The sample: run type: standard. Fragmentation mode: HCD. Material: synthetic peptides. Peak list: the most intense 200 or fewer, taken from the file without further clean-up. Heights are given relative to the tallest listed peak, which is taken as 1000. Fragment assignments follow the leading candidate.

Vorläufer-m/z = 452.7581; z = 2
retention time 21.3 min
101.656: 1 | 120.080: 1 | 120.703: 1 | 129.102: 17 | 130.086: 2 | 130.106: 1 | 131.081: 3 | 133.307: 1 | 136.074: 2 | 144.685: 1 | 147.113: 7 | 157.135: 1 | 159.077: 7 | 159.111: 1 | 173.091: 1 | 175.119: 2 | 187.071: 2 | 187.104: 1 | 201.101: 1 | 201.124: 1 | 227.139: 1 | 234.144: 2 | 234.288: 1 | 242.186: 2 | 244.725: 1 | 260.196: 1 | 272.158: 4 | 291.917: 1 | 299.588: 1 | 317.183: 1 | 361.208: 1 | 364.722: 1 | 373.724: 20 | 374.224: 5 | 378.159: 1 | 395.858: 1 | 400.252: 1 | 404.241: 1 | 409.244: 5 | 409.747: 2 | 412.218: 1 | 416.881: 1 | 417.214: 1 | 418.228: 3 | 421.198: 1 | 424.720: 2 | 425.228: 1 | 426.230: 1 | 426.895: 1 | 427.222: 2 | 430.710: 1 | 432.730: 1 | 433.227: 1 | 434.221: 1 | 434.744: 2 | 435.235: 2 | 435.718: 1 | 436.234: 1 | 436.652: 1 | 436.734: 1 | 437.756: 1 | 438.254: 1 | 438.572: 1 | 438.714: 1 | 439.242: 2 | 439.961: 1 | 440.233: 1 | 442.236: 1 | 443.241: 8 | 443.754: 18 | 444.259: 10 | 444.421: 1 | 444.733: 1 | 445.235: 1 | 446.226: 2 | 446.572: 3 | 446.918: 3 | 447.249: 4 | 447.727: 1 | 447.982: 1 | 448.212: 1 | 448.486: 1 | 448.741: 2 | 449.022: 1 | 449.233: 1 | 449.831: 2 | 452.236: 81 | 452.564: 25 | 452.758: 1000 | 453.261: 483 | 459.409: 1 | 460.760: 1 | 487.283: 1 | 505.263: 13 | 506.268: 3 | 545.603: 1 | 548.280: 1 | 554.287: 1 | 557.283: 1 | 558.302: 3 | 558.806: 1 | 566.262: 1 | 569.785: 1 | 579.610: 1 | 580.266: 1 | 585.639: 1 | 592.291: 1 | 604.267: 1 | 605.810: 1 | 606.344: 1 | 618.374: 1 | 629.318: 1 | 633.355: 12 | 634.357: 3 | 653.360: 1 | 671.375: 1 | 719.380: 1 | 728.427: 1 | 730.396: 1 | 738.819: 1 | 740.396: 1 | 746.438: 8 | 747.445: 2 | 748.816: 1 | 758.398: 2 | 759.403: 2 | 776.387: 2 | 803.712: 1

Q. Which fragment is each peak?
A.
129.102 y1-H2O
130.086 y1-NH3
130.106 y1-H2O+i
131.081 a2
147.113 y1
159.077 b2
201.101 y4-NH3²⁺
234.144 y2
242.186 int(LK)
272.158 b3
317.183 y6²⁺
364.722 y7-H2O²⁺
373.724 y7²⁺
374.224 y7²⁺+i
400.252 b4
409.244 y8²⁺
409.747 y8²⁺+i
418.228 y4
443.754 parent-H2O²⁺
444.259 parent-H2O²⁺+i
452.758 parent²⁺
453.261 parent²⁺+i
487.283 b5
505.263 y5
506.268 y5+i
633.355 y6
634.357 y6+i
653.360 b7-H2O
671.375 b7
728.427 y7-H2O
740.396 b8-H2O
746.438 y7
747.445 y7+i
758.398 b8
759.403 b8+i

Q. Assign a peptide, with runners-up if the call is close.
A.
- SALKSPSSK (near certain)

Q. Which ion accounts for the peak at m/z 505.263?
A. m/z 505.263 represents y5, namely the last 5 residues (SPSSK), charge 1+.

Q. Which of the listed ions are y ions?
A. y1, y2, y4, y5, y6, y7 and y8.